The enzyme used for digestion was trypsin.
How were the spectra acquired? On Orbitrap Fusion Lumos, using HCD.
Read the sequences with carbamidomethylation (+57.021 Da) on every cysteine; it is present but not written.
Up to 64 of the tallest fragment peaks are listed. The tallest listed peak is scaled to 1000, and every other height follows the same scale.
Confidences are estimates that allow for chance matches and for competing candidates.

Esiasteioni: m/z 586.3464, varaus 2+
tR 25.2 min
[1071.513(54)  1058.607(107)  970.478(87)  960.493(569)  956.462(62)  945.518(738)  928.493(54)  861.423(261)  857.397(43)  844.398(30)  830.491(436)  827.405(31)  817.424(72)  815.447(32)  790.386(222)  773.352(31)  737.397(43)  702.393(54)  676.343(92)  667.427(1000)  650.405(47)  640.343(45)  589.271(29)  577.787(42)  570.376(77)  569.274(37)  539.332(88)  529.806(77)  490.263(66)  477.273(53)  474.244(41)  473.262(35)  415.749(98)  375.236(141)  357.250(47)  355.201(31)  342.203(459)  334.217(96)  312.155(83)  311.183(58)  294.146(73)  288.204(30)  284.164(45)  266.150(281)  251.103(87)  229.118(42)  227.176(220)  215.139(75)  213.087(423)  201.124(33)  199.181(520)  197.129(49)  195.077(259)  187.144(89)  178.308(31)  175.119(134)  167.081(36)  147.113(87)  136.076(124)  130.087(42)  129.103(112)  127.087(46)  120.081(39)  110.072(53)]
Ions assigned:
147.113	y1 +K
357.250	y3 +PL
570.376	y5 +GR
667.427	y6 +P
334.217	y6(2+)
830.491	y7 +Y
415.749	y7(2+)
945.518	y8 +D
473.262	y8(2+)
1058.607	y9 +L
529.806	y9(2+)
227.176	b2 +LL
342.203	b3 +D
815.447	b7
129.103	y1-18
130.087	y1-17
650.405	y6-17
928.493	y8-17
199.181	a2
201.124	int. LD-28
229.118	int. LD
311.183	int. PGR
474.244	int. YPGR
136.076	imm. Y
Suggested sequence: LLDYPGRPLK
Conf.: 0.99
Theoretical neutral mass: 1170.6761 Da
Intensity explained: 53%
Bond coverage: 7 of 9
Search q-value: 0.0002
Neutral mass: 1170.678 Da